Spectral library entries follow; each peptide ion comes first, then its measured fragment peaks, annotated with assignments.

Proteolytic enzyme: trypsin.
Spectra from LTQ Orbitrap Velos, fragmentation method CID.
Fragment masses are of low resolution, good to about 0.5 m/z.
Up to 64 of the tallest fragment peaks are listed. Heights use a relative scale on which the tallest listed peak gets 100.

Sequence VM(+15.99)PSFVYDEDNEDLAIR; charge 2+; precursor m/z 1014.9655
* 359.2 | 2 <y3>
* 360.2 | 2
* 431.4 | 3 <b4>
* 472.4 | 2 <y4>
* 514.3 | 2
* 560.2 | 2 <b5-H2O>
* 594.3 | 2
* 613.3 | 7
* 675.6 | 2
* 677.3 | 3 <b6>
* 678.4 | 3
* 800.7 | 2
* 830.5 | 4 <y7>
* 840.7 | 4
* 853.4 | 3
* 883.6 | 3
* 884.4 | 2
* 892.1 | 100 <y15^2>
* 893.0 | 18
* 896.9 | 2
* 934.0 | 2
* 941.6 | 2
* 945.6 | 7 <y8>
* 954.4 | 2
* 966.2 | 3
* 971.3 | 2
* 974.4 | 2
* 975.6 | 4
* 982.2 | 2
* 983.4 | 10
* 984.0 | 3
* 988.6 | 5
* 994.1 | 2
* 997.1 | 5
* 997.9 | 2
* 1030.6 | 2
* 1074.6 | 5 <y9>
* 1084.8 | 2
* 1189.6 | 8 <y10>
* 1190.7 | 7 <y10 M+1>
* 1191.7 | 2
* 1208.9 | 3
* 1266.6 | 2
* 1273.7 | 2
* 1274.6 | 2
* 1285.8 | 2
* 1287.0 | 3
* 1292.6 | 2
* 1311.6 | 2
* 1352.7 | 20 <y11>
* 1353.7 | 14 <y11 M+1>
* 1354.7 | 2
* 1451.7 | 12 <y12>
* 1453.7 | 2
* 1480.0 | 2
* 1504.9 | 2
* 1558.7 | 2
* 1598.7 | 3 <y13>
* 1599.7 | 4
* 1655.8 | 2
* 1670.7 | 2 <b14>
* 1782.9 | 13 <y15>
* 1783.9 | 20
* 1784.9 | 5
Match confidence: secure

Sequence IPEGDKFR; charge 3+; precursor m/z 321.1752
* 180.1 | 1
* 246.1 | 5
* 280.2 | 2
* 283.5 | 4
* 288.7 | 4
* 302.7 | 2 <y5-H2O^2>
* 311.8 | 1
* 336.5 | 1
* 345.3 | 1
* 359.3 | 7
* 367.4 | 2
* 376.3 | 3 <y6^2>
* 400.3 | 2
* 415.9 | 3 <y7-H2O^2>
* 424.9 | 100 <y7^2>
* 425.7 | 3
* 491.2 | 2
* 604.4 | 2
Match confidence: secure

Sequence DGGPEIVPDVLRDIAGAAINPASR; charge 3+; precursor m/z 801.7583
* 430.3 | 5 <y4>
* 506.5 | 6
* 544.3 | 19 <y5>
* 569.3 | 12 <b6>
* 657.4 | 25 <y6>
* 658.3 | 9 <y6 M+1>
* 668.3 | 20 <b7>
* 687.7 | 9
* 693.4 | 6
* 707.5 | 6
* 713.5 | 6
* 725.3 | 39
* 726.0 | 30
* 728.4 | 15 <y7>
* 729.6 | 9 <y7 M+1>
* 730.7 | 6
* 731.5 | 6
* 739.1 | 22 <b14^2>
* 744.4 | 6
* 752.4 | 5
* 756.6 | 6
* 759.4 | 6
* 763.7 | 7
* 765.5 | 10 <b15-H2O^2 or b8>
* 767.4 | 5
* 774.3 | 27 <b15^2>
* 775.1 | 35
* 781.8 | 5
* 783.5 | 13
* 784.4 | 10
* 785.5 | 9
* 786.4 | 5
* 790.3 | 7
* 829.6 | 7
* 838.7 | 21 <b17^2>
* 839.6 | 6
* 848.4 | 16
* 849.4 | 11
* 856.5 | 37 <y9>
* 857.5 | 12 <y9 M+1>
* 864.8 | 9
* 865.6 | 8
* 868.7 | 100 <y17^2>
* 869.5 | 22
* 874.2 | 59 <b18^2>
* 875.0 | 7
* 910.0 | 6
* 918.3 | 82 <y18^2>
* 919.1 | 17
* 927.6 | 22 <y10>
* 928.6 | 7 <y10 M+1>
* 930.8 | 27 <b19^2>
* 931.6 | 7
* 974.4 | 12 <y19^2>
* 975.1 | 8
* 987.8 | 12 <b20^2>
* 1030.7 | 5
* 1039.4 | 8 <y20^2>
* 1040.2 | 15
* 1087.5 | 8 <y21^2>
* 1088.5 | 7
* 1096.6 | 23
* 1097.8 | 6
* 1178.3 | 9
Match confidence: secure